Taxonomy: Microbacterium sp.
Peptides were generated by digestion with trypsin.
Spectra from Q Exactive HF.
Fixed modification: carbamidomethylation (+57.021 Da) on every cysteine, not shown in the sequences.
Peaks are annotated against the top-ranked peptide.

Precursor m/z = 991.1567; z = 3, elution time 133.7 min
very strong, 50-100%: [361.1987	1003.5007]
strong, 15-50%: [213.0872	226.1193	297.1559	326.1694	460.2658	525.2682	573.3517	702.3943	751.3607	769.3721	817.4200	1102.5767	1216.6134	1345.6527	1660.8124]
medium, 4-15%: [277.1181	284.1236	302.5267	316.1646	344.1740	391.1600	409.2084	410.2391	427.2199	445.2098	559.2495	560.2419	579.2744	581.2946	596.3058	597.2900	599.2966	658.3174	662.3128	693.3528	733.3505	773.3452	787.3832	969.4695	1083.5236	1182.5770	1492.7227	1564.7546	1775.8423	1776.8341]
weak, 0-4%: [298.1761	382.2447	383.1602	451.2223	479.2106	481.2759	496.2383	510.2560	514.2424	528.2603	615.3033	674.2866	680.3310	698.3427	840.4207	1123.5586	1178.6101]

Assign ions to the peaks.
  361.1987 y2
  460.2658 y3
  573.3517 y4
  702.3943 y5
  817.4200 y6
  1003.5007 y7
  1102.5767 y8
  1216.6134 y9
  1345.6527 y10
  1492.7227 y11
  1660.8124 y13
  1775.8423 y14
  615.3033 b6
  787.3832 b8
  1083.5236 b11
  344.1740 y2-NH3
  383.1602 b4-H2O
  496.2383 b5-H2O
  597.2900 b6-H2O
  698.3427 b7-H2O
  769.3721 b8-H2O
  1178.6101 b12-H2O
  213.0872 PD internal
  226.1193 PQ internal
  277.1181 FE internal
  284.1236 DPA internal
  297.1559 APQ internal
  316.1646 PAF internal
  326.1694 PDL internal
  391.1600 FEN internal
  410.2391 PQAI internal
  427.2199 TPDL internal
  445.2098 PAFE internal
  525.2682 PQAID internal
  559.2495 PAFEN internal
  658.3174 PAFENV internal
  1776.8341 y14 M+1

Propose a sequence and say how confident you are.
STPDLTTAPQAIDPAFENVWDELVWR - 99%